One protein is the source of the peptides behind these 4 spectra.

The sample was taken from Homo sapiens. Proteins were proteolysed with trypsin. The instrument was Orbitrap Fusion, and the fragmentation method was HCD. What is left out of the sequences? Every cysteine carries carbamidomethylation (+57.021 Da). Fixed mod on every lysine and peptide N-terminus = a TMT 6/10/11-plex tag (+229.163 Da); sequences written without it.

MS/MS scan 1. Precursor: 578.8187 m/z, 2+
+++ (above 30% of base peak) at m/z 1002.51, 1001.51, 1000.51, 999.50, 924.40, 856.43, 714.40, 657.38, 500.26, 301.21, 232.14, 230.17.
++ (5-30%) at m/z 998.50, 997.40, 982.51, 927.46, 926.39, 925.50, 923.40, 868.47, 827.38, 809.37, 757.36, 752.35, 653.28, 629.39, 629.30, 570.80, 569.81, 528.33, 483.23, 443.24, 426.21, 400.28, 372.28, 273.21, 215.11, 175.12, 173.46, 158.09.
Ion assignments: y1 = 175.12 | y2 = 232.14 | y5 = 443.24 | y6 = 500.26 | y7 = 629.30 | y8 = 757.36 | y9 = 856.43 | b1 = 301.21 | b2 = 400.28 | b3 = 528.33 | b4 = 657.38 | b5 = 714.40 | b7 = 868.47 | b8 = 925.50 | b9 = 982.51 | y1-NH3 = 158.09 | y2-NH3 = 215.11 | y5-NH3 = 426.21 | y6-NH3 = 483.23 | a1 = 273.21 | a2 = 372.28 | a4 = 629.39 | prec-H2O++ = 569.81 | whole tag = 230.17
Leading candidate: AVQEGPGGGR [near certain]

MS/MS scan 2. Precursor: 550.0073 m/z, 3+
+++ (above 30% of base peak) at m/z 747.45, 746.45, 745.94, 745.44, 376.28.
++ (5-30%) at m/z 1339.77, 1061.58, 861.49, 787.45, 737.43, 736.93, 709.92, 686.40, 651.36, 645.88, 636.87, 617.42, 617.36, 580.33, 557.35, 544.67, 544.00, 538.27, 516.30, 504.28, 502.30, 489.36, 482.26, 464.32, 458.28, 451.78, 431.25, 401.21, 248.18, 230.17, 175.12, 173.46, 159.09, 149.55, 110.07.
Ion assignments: y1 = 376.28 | y2 = 489.36 | y3 = 617.42 | y6 = 1061.58 | b3++ = 451.78 | b4++ = 516.30 | b5++ = 580.33 | b6++ = 636.87 | prec-H2O+++ = 544.00 | imm(W) = 159.09 | whole tag = 230.17
Leading candidate: KWEEQLK [near certain]
Probably mixed in: EVVETPLLHPER/3 at m/z 549.98, with y1 = 175.12 | y3 = 401.21 | b2 = 458.28 | y4 = 538.27 | b3 = 557.35 | y5 = 651.36 | b4 = 686.40 | y7 = 861.49

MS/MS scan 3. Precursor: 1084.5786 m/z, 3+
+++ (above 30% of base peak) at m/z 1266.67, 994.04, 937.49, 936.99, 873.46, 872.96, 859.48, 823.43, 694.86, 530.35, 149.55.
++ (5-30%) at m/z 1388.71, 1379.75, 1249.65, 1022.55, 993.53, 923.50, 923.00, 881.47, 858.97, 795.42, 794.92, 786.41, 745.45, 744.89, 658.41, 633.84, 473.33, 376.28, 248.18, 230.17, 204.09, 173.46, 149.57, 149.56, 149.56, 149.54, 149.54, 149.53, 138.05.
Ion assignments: y1 = 376.28 | y2 = 473.33 | y3 = 530.35 | y4 = 658.41 | y5 = 745.45 | y6 = 859.48 | y7 = 1022.55 | y9 = 1266.67 | y9++ = 633.84 | y10 = 1379.75 | b11 = 1388.71 | b11++ = 694.86 | b13++ = 794.92 | b14++ = 823.43 | b15++ = 872.96 | b16++ = 936.99 | b17++ = 993.53 | y9-NH3 = 1249.65 | y12-NH3++ = 795.42 | y15-H2O++ = 923.50 | whole tag = 230.17 | b15++ isotope = 873.46 | b16++ isotope = 937.49 | b17++ isotope = 994.04
Leading candidate: GGLRPSYQANDVTGVQLPFYNSQGPK [near certain]

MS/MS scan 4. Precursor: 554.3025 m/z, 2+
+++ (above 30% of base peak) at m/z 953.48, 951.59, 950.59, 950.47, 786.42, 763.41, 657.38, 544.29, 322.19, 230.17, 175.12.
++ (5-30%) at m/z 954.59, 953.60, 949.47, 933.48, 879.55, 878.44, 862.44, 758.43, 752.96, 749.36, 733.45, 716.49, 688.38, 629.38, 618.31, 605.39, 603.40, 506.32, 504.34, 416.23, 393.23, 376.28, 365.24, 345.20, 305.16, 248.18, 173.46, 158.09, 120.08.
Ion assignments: y1 = 175.12 | y2 = 322.19 | y6 = 763.41 | b1 = 345.20 | b2 = 416.23 | b3 = 544.29 | b4 = 657.38 | b5 = 786.42 | b6 = 933.48 | y1-NH3 = 158.09 | y2-NH3 = 305.16 | a4 = 629.38 | a5 = 758.43 | imm(F) = 120.08 | whole tag = 230.17
Leading candidate: DAQIEFR [near certain]

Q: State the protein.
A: Cilia- and flagella- associated protein 210 (CFAP210, Q0VFZ6).

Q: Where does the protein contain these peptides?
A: DAQIEFR (169-175), KWEEQLK (184-190), AVQEGPGGGR (496-505), GGLRPSYQANDVTGVQLPFYNSQGPK (513-538).

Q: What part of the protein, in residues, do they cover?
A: The peptides cover 50 of the 552 residues, i.e. 9%.